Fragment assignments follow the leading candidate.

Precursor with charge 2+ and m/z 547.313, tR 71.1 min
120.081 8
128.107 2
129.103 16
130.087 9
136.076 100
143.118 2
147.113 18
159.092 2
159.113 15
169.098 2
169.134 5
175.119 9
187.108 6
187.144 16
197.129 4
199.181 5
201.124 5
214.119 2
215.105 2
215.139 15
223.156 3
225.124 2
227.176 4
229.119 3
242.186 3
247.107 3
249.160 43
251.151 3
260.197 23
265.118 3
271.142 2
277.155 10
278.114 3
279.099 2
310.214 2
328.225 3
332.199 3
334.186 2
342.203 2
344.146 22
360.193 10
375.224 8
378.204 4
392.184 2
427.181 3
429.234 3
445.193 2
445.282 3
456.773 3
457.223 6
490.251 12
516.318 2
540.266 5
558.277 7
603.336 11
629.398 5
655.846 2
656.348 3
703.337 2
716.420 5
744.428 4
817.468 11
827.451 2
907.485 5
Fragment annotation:
  147.113 y(1) +K
  260.197 y(2) +I
  375.224 y(3) +D
  490.251 y(4) +D
  603.336 y(5) +I
  716.420 y(6) +L
  817.468 y(7) +T
  277.155 b(2) +LY
  378.204 b(3) +T
  129.103 y(1)-H2O
  130.087 y(1)-NH3
  242.186 y(2)-H2O
  360.193 b(3)-H2O
  249.160 a(2)
  187.144 internal TL-CO
  197.129 internal TL-H2O
  199.181 internal LI-CO
  201.124 internal ID-CO
  215.139 internal TL
  227.176 internal LI
  229.119 internal ID
  247.107 internal YT-H2O
  265.118 internal YT
  310.214 internal TLI-H2O
  328.225 internal TLI
  342.203 internal LID
  344.146 internal IDD
  136.076 imm(Y)
Assignment: LYTLIDDIK (prob. 99%)
Modified residues: none | Formula: C51H84N10O16 | Share of listed intensity explained: 73% | Source protein: Transcription elongation factor GreA (greA, Q73J81) | Residues: 701-709 | Neutral mass: 1092.611 Da | Order taken from the database: L1-Y2
Apparently also in the isolation window: SVYDLVLER/2 at m/z 547.30, with y(1) 175.119, b(2) 187.108, y(4) 516.318, y(5) 629.398, y(6) 744.428, y(7) 907.485

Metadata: The origin of the sample is Treponema denticola ATCC 35405. Conditions of this sample: strain: ATCC 35405. The protease here was trypsin. Which instrument and fragmentation? Q Exactive and HCD.